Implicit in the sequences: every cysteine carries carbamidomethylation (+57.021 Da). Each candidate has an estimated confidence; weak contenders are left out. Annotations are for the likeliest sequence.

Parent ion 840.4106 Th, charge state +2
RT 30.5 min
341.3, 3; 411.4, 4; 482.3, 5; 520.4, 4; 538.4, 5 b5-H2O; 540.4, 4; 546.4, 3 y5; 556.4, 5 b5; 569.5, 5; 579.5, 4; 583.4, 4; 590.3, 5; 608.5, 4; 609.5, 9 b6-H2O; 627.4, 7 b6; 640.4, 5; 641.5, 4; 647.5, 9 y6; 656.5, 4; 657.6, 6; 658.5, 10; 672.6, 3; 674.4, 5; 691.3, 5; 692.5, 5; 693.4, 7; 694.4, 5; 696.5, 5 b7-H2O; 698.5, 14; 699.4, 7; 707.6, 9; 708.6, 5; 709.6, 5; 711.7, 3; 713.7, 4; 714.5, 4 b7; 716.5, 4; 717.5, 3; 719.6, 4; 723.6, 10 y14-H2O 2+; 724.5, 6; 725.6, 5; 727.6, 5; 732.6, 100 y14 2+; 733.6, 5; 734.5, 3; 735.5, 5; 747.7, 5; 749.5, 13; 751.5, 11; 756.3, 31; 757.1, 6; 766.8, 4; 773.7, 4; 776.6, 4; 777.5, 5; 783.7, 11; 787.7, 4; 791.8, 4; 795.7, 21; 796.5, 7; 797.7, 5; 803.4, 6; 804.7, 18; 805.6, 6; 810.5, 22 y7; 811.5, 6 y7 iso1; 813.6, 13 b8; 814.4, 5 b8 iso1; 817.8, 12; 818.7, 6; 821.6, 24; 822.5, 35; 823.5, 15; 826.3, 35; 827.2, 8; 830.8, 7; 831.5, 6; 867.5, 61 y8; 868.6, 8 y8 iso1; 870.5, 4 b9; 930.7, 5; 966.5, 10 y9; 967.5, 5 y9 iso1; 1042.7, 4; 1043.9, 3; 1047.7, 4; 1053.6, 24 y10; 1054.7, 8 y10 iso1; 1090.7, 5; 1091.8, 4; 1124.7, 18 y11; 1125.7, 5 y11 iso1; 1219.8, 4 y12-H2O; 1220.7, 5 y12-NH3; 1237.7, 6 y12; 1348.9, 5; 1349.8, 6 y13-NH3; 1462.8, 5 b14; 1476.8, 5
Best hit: SEPELASVGYTEAQAK (firm, 99%)
PTMs: none
Mass error: +1.0 ppm
Matched intensity: 41%
Source protein: Dihydrolipoyl dehydrogenase (pdhD, P21880)
Protein positions: 355-370
Stretches of unproven order: S1-E2, P3-E4, E12-Q14, A15-K16

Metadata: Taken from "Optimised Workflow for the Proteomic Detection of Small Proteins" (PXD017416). This sample is of Bacillus subtilis subsp. subtilis str. 168 origin. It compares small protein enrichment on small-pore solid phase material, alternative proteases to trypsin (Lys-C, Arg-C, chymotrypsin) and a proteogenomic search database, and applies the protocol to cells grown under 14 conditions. Experimental condition: strain: 168 trp+; material: cells (intracellular proteins); extract: Lys-C digest; method: LTQ Orbitrap Elite, CID. Digestion enzyme: trypsin. Fragmented using CID. Expect fragment mass errors of up to 0.5 m/z.